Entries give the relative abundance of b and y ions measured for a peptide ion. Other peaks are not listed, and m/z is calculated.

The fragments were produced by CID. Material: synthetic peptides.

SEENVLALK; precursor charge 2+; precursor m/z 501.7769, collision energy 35
147.113 2 y1
217.082 32 b2
260.197 9 y2
331.234 23 y3
346.124 7 b3
393.740 2 y7++
444.318 22 y4
458.261 2 y8++
460.167 3 b4
543.386 8 y5
559.236 10 b5
657.429 23 y6
672.320 10 b6
743.357 6 b7
786.472 100 y7
856.441 10 b8

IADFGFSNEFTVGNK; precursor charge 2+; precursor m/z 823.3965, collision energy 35
261.156 3 y2
300.155 13 b3
318.177 34 y3
417.246 20 y4
447.224 8 b4
504.245 11 b5
518.293 29 y5
600.288 3 y11++
651.314 29 b6
665.362 39 y6
673.822 20 y12++
731.336 36 y13++
738.346 10 b7
766.854 13 y14++
794.404 19 y7
852.389 6 b8
908.447 31 y8
981.431 13 b9
995.479 100 y9
1128.500 14 b10
1142.548 39 y10
1199.569 70 y11
1229.547 9 b11
1328.616 27 b12
1346.638 16 y12
1385.637 2 b13
1461.664 9 y13
1499.680 4 b14
1532.702 1 y14

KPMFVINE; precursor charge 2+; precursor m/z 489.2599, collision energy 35
148.060 9 y1
226.155 9 b2
252.636 3 b4++
262.103 50 y2
357.195 9 b3
358.712 11 b6++
375.187 20 y3
415.733 11 b7++
474.256 18 y4
504.264 23 b4
603.332 45 b5
621.324 6 y5
716.416 100 b6
752.365 5 y6
830.459 42 b7

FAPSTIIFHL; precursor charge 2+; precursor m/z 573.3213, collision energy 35
219.113 3 b2
416.229 2 y3
464.269 100 y8++
507.774 4 b9++
529.313 4 y4
617.329 2 b6
642.397 2 y5
743.445 1 y6
927.530 12 y8

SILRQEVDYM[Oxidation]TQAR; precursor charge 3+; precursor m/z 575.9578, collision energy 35
175.119 3 y1
201.123 11 b2
246.156 9 y2
311.652 4 y5++
314.207 2 b3
364.208 6 b6++
374.215 12 y3
393.184 25 y6++
413.743 28 b7++
450.698 14 y7++
470.309 6 b4
471.256 17 b8++
475.262 47 y4
500.232 9 y8++
552.788 35 b9++
564.753 59 y9++
598.367 3 b5
622.298 37 y5
626.306 32 b10++
628.782 3 y10++
676.829 10 b11++
706.833 9 y11++
727.410 19 b6
740.859 20 b12++
763.375 100 y12++
776.377 11 b13++
785.361 18 y6
826.478 22 b7
900.388 34 y7
941.505 29 b8
999.456 2 y8
1104.568 4 b9

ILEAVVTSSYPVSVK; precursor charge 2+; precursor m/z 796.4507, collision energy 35
246.181 2 y2
333.213 16 y3
356.218 5 b3
427.255 10 b4
432.282 2 y4
484.258 2 y9++
526.324 35 b5
529.334 87 y5
583.327 1 y11++
618.845 1 y12++
625.392 39 b6
683.367 9 y13++
692.398 76 y6
726.440 27 b7
739.909 3 y14++
779.430 59 y7
813.472 9 b8
866.462 72 y8
900.504 20 b9
967.509 100 y9
1063.567 16 b10
1066.578 85 y10
1160.620 1 b11
1165.646 15 y11
1236.683 9 y12
1259.688 10 b12
1346.720 3 b13
1365.726 4 y13
1445.789 5 b14

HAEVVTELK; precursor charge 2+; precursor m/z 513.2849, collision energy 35
147.113 3 y1
209.103 44 b2
260.197 51 y2
338.146 9 b3
383.690 1 b7++
389.239 3 y3
409.237 3 y7++
437.214 16 b4
444.755 1 y8++
490.287 13 y4
536.283 15 b5
589.356 17 y5
637.330 7 b6
688.424 29 y6
766.373 83 b7
817.467 100 y7
879.457 30 b8
888.504 63 y8